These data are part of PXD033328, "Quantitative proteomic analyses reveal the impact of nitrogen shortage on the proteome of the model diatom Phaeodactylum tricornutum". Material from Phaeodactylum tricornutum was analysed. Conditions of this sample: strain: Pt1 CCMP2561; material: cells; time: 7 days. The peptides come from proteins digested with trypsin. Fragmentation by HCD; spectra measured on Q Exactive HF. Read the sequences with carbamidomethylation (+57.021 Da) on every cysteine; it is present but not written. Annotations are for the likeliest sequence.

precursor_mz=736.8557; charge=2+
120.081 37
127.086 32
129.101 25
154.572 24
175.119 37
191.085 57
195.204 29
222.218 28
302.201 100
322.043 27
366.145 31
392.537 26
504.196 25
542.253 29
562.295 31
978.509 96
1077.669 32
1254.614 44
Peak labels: 978.509: y9+, 191.085: a2+, 1254.614: y11+, 120.081: Imm-F, 175.119: y1+, 366.145: b3+, 562.295: y5+
Peptide call: M[+15.9949]AFETTTITTGQR 90%
Theoretical neutral mass: 1471.6977 Da; Mass error: -0.6 ppm; Intensity explained: 47%; Organism: Phaeodactylum tricornutum